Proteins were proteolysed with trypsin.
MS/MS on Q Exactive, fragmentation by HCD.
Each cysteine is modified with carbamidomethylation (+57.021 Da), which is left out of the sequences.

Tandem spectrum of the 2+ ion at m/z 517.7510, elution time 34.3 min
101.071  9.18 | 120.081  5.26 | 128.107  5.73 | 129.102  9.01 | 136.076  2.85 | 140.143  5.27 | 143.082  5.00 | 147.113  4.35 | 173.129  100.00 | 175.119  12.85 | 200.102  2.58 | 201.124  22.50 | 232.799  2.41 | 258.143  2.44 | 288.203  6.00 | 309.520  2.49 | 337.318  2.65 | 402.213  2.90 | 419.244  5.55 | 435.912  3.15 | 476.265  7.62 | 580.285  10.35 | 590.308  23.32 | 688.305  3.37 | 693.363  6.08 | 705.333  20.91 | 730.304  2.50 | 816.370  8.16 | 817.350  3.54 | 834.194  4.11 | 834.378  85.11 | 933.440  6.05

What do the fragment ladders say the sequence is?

Precursor: m/z 517.7510; charge: 2+; neutral mass: 1033.487 Da.

The y-ion series, read from the C-terminus, with a start of 19.018 (water plus a proton):
y1 175.119: +156.101 = R
y2 288.203: +113.084 = L/I
y3 419.244: +131.041 = M
y4 476.265: +57.021 = G
y5 590.308: +114.043 = N
y6 705.333: +115.025 = D
y7 834.378: +129.045 = E
y8 933.440: +99.062 = V
Gap from the last y ion to MH+: 101.05 = T

The peptide in the match is TVEDNGMLR, at 1033.486 Da by calculation. The mass differences alone cannot distinguish L from I.

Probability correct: 99%
Peak labels:
* 175.119 = y1+ +R
* 288.203 = y2+ +L
* 419.244 = y3+ +M
* 476.265 = y4+ +G
* 590.308 = y5+ +N
* 705.333 = y6+ +D
* 834.378 = y7+ +E
* 933.440 = y8+ +V
* 201.124 = b2+ +TV
* 402.213 = y3-NH3+
* 688.305 = y6-NH3+
* 816.370 = y7-H2O+
* 817.350 = y7-NH3+
* 173.129 = a2+